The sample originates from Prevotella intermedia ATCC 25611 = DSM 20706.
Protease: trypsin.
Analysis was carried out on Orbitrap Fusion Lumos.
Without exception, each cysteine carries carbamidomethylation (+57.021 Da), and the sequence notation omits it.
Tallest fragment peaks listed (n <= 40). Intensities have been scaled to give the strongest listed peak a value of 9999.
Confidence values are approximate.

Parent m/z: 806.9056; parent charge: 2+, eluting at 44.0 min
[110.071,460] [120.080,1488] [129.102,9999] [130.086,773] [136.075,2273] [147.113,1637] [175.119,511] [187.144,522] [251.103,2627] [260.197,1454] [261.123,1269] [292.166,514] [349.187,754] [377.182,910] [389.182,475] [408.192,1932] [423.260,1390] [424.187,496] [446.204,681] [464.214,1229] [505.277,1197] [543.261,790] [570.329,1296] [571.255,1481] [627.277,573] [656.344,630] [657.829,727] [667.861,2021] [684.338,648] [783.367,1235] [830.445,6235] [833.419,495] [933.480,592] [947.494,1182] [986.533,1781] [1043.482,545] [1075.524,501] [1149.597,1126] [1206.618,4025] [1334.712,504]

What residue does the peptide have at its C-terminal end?
Lysine (K).

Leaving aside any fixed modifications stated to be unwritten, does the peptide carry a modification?
Modifications to report: none.

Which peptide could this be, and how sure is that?
* DYKGYGVPYFYLK | 0.99

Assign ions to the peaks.
y1: 147.113
y2: 260.197
y3: 423.260
y4: 570.329
y6: 830.445
y8: 986.533
y9: 1149.597
y10: 1206.618
y11: 1334.712
y11++: 667.861
b4: 464.214
b5: 627.277
b7: 783.367
b9: 1043.482
y1-H2O: 129.102
y1-NH3: 130.086
b3-H2O: 389.182
b4-H2O: 446.204
a2: 251.103
internal-PY: 261.123
internal-YK: 292.166
internal-YKG: 349.187
internal-GYGV: 377.182
internal-PYF: 408.192
internal-PYFY: 571.255
internal-PYFYL: 684.338
imm(F): 120.080
imm(Y): 136.075

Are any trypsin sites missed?
missed=1; after K3.

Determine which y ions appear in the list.
y1, y2, y3, y4, y6, y8, y9, y10 and y11.

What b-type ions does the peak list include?
b4, b5, b7 and b9.

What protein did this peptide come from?
TonB-dependent receptor (CTM58_08615, A0A2M8TW07), residues 93 to 105; it is shared, with other genes numbering 12.